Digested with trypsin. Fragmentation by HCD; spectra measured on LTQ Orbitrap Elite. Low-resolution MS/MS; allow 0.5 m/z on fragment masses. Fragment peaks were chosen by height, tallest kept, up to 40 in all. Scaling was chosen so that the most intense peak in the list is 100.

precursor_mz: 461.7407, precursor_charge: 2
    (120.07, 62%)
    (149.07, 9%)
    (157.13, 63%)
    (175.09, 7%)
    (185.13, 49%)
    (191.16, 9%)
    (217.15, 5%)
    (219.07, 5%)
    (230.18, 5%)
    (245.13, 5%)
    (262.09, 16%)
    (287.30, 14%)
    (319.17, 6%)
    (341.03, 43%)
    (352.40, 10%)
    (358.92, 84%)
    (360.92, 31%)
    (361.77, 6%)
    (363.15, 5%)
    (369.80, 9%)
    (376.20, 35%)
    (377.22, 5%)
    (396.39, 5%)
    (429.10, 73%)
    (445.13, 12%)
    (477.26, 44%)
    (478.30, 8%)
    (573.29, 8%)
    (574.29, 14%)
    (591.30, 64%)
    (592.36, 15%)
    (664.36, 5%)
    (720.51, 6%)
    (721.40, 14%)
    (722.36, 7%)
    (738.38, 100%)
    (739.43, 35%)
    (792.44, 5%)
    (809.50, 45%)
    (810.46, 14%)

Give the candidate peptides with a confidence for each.
LAFNTGGSR
Estimated confidence: 99%
Other candidates: -

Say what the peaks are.
y(1) 175.09, y(2) 262.09, y(3) 319.17, y(4) 376.20, y(5) 477.26, y(6) 591.30, y(7) 738.38, y(7)²⁺ 369.80, y(8) 809.50, b(2) 185.13, y(2)-NH3 245.13, y(5)-H2O²⁺ 230.18, y(6)-H2O 573.29, y(6)-NH3 574.29, y(6)-H2O²⁺ 287.30, y(7)-NH3 721.40, y(8)-NH3 792.44, y(8)-H2O²⁺ 396.39, a(2) or y(1)-H2O 157.13, Imm-F 120.07, y(4)+i 377.22, y(5)+i 478.30, y(6)+i 592.36, y(7)-NH3+i 722.36, y(7)+i 739.43, y(8)+i 810.46

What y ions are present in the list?
y1, y2, y3, y4, y5, y6, y7 and y8.

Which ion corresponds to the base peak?
The peak at m/z 738.38 comes from y(7), that is, the last 7 residues (FNTGGSR), charge 1+.

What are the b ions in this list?
b2.